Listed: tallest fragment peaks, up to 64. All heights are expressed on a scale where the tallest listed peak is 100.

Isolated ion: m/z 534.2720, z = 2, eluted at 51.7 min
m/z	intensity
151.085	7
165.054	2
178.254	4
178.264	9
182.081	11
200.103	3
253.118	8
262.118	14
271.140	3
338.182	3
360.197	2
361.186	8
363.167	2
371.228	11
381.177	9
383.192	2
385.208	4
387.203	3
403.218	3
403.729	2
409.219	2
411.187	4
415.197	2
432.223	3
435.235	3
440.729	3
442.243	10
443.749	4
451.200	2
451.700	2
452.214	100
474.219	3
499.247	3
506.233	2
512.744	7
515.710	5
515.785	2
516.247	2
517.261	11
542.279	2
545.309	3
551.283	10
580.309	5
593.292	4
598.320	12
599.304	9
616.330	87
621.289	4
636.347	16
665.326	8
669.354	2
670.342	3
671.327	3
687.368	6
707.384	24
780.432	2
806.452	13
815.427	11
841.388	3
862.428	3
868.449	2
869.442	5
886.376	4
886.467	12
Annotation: 182.081 (y1); 200.103 (internal AQ); 253.118 (y2); 271.140 (internal AQA); 363.167 (y3-18); 381.177 (y3); 385.208 (b4-18); 403.218 (b4); 452.214 (y4); 499.247 (b5-18); 517.261 (b5); 551.283 (y5); 598.320 (b6-18); 599.304 (b6-17); 616.330 (b6); 665.326 (y6); 669.354 (b7-18); 670.342 (b7-17); 687.368 (b7); 815.427 (b8); 862.428 (y8-17); 868.449 (b9-18); 869.442 (b9-17); 886.467 (b9)
Suggested sequence: STTLNVAQAY
Conf.: 0.99
Chemical formula: C46H74N12O17
Calculated mass: 1066.5295 Da
Matched intensity: 61%
Bond coverage: 6 of 9
Protein: Unconventional myosin-Ib (MYO1B, O43795)
Protein positions: 337-346
Species: Homo sapiens
Order not fixed by the main ion series: S1-L4

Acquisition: organism=Homo sapiens. Sample conditions: material: brain tumor tissue; clinical group: medulloblastoma; extract: HLA class I immunoprecipitation (W6/32). There was no protease digestion in this experiment. Setup: Orbitrap Fusion Lumos, CID.